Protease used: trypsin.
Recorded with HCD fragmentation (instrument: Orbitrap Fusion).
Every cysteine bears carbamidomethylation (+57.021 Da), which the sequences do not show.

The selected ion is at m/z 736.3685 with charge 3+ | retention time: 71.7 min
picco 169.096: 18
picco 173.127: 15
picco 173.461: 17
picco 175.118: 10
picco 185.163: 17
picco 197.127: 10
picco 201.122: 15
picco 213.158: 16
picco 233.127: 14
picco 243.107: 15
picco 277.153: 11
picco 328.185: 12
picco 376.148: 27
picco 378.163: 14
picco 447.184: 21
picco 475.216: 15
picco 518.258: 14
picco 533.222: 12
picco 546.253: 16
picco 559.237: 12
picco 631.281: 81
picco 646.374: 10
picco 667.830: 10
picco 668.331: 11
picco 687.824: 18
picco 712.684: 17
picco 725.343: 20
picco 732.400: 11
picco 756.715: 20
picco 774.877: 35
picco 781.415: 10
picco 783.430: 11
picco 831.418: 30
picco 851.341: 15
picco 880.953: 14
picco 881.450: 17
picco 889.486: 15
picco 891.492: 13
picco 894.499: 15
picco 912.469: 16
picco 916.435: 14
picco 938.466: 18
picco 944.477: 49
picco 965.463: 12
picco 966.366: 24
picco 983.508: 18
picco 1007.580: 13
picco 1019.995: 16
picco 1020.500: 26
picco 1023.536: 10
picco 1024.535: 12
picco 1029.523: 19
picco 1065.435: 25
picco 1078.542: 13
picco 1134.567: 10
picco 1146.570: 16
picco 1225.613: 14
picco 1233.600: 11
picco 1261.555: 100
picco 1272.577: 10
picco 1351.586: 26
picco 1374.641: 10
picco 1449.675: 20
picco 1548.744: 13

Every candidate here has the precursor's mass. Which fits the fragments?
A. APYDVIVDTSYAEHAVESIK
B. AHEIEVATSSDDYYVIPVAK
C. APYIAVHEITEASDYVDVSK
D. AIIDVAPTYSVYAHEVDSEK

The peptide is APYDVIVDTSYAEHAVESIK (A).

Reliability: secure
Fragment ions:
y14++: 774.877
y15++: 831.418
internal-PYD: 376.148
y18++ M+1: 1020.500
b4+: 447.184
y13+: 1449.675
y13++: 725.343
b2+: 169.096
y17++: 938.466
y9+: 983.508
y19+++: 712.684
y16++ M+1: 881.450
y8+: 912.469
b5+: 546.253
y18++: 1019.995
y10+: 1146.570
internal-PYDV: 475.216
a5+: 518.258
internal-YDV: 378.163
y16++: 880.953
y14+: 1548.744
internal-DVI: 328.185
y7+: 783.430
y12++ M+1: 668.331
y11+: 1233.600
y6+: 646.374
y12++: 667.830